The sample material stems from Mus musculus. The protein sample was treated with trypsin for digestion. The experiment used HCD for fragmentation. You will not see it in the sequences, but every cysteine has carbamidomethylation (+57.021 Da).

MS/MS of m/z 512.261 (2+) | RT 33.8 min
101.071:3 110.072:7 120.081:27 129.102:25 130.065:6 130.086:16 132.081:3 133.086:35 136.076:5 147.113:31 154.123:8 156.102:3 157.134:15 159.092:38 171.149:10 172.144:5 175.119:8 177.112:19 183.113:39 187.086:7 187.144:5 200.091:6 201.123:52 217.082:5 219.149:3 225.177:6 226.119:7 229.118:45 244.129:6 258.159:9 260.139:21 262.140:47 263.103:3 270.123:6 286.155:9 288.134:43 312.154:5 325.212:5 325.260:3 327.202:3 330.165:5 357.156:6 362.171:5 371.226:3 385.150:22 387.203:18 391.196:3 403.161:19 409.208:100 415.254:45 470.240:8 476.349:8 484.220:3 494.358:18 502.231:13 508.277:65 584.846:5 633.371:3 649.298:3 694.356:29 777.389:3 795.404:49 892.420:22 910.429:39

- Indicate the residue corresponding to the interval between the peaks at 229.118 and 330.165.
  The gap amounts to 101.047; the matching residue is threonine (T) at residue mass 101.048.

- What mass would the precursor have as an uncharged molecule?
  Subtract 1.00728 from the m/z and multiply the result by 2: 1022.507 Da.

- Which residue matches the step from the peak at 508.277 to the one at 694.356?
  The gap amounts to 186.079; the matching residue is tryptophan (W) at residue mass 186.079.

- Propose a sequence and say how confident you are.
  LDTWVFDK
Match confidence: secure, 99%

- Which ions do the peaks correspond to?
  y1 147.113
y2 262.140
y3 409.208
y4 508.277
y5 694.356
y6 795.404
y7 910.429
b2 229.118
b3 330.165
y1-H2O 129.102
y1-NH3 130.086
y2-H2O 244.129
y3-H2O 391.196
y6-H2O 777.389
y7-H2O 892.420
b3-H2O 312.154
a2 201.123
int DT 217.082
int WV-CO 258.159
int TW-CO 260.139
int FD 263.103
int TW-H2O 270.123
int WV 286.155
int TW 288.134
int VFD 362.171
int DTW-H2O 385.150
int TWV 387.203
int DTW 403.161
int DTWV 502.231
Imm-F 120.081
Imm-W 159.092

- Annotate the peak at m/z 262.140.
  The peak at m/z 262.140 is assigned to y2, which represents the last 2 residues (DK), charge 1+.

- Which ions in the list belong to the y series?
  y1, y2, y3, y4, y5, y6 and y7.

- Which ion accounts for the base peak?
  At m/z 409.208: y3, corresponding to the last 3 residues (FDK), charge 1+.